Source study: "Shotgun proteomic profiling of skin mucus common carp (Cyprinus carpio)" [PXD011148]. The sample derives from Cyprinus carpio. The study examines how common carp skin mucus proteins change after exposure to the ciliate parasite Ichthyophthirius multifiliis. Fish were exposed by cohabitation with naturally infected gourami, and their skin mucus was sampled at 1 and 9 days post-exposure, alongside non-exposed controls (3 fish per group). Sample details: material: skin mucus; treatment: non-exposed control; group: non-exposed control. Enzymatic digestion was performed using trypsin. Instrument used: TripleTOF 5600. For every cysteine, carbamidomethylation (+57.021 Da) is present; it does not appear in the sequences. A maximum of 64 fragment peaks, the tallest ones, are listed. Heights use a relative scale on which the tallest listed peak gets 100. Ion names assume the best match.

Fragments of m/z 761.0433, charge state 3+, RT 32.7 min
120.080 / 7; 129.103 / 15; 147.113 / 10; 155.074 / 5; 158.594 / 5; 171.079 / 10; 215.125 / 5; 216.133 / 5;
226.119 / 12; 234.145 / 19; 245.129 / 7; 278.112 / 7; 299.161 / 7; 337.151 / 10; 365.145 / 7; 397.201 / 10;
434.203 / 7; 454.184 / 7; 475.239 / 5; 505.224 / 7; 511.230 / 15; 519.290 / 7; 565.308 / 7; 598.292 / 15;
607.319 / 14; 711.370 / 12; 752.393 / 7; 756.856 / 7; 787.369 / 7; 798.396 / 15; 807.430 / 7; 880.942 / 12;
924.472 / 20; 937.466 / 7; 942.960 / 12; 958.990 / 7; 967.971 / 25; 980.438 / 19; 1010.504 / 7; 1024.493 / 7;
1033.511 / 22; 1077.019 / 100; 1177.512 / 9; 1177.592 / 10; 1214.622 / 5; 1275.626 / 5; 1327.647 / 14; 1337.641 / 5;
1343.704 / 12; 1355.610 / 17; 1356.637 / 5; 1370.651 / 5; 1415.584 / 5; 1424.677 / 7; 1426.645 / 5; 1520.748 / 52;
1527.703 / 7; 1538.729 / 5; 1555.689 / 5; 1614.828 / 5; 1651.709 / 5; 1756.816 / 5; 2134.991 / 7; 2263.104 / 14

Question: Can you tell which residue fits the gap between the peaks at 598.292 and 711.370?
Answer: They sit 113.078 apart, and that matches leucine or isoleucine (L/I) (residue mass 113.084).

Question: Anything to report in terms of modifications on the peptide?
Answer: No, there is none to report.

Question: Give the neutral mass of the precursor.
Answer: 2280.108 Da. Working: subtract the proton mass 1.00728 from the m/z, then multiply by 3.

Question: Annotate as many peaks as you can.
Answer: y1 (147.113) | y2 (234.145) | y3 (397.201) | y6 (598.292) | y7 (711.370) | y8 (798.396) | y13 (1343.704) | y17^2+ (880.942) | y18^2+ (924.472) | y19^2+ (967.971) | y20^2+ (1033.511) | y21^2+ (1077.019) | b2 (216.133) | b4 (434.203) | b13 (1370.651) | b19^2+ (942.960) | b20^2+ (1024.493) | b21 (2134.991) | y1-H2O (129.103) | y19-H2O^2+ (958.990) | PF internal (245.129) | GGY internal (278.112) | SGGY internal (365.145) | imm. F (120.080)

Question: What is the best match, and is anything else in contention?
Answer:
#1 KSMSSSSSRPFTSLSLSGGYSK | very strong